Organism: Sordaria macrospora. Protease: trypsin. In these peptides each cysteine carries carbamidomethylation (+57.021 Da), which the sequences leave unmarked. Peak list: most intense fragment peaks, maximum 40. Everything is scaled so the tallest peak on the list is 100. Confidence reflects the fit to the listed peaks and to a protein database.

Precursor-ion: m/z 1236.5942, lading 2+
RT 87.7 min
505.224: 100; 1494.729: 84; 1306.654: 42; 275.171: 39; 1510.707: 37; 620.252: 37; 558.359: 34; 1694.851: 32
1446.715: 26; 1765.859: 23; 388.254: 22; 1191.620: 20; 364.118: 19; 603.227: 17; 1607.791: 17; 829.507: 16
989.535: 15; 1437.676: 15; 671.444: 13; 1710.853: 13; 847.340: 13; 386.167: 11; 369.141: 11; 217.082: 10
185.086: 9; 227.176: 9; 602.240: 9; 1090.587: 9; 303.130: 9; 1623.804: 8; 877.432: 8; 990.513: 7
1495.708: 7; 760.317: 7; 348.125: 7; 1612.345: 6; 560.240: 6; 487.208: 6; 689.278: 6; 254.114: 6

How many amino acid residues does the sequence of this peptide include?
24 residues.

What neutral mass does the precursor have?
2471.174 Da, calculated as (m/z − 1.00728) × 2.

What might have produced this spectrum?
DTM(+15.99)LTEASLGMDTTCGTLGLIGAK (confidence 90%)

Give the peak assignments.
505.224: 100 [?]; 1494.729: 84 [y15]; 1306.654: 42 [y13]; 275.171: 39 [y3]; 1510.707: 37 [?]; 620.252: 37 [?]; 558.359: 34 [y6]; 1694.851: 32 [y17]
1446.715: 26 [?]; 1765.859: 23 [y18]; 388.254: 22 [y4]; 1191.620: 20 [y12]; 364.118: 19 [b3]; 603.227: 17 [?]; 1607.791: 17 [y16]; 829.507: 16 [y9]
989.535: 15 [y10]; 1437.676: 15 [?]; 671.444: 13 [y7]; 1710.853: 13 [?]; 847.340: 13 [b8-H2O]; 386.167: 11 [?]; 369.141: 11 [?]; 217.082: 10 [b2]
185.086: 9 [?]; 227.176: 9 [int LI]; 602.240: 9 [?]; 1090.587: 9 [y11]; 303.130: 9 [?]; 1623.804: 8 [?]; 877.432: 8 [?]; 990.513: 7 [?]
1495.708: 7 [?]; 760.317: 7 [b7-H2O]; 348.125: 7 [?]; 1612.345: 6 [?]; 560.240: 6 [b5-H2O]; 487.208: 6 [?]; 689.278: 6 [b6-H2O]; 254.114: 6 [?]

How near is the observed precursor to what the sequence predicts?
The theoretical m/z is 1236.5870, which gives an error of +5.9 ppm.

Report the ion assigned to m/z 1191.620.
Ion y12 is the peak at m/z 1191.620: the last 12 residues (TTCGTLGLIGAK), charge 1+.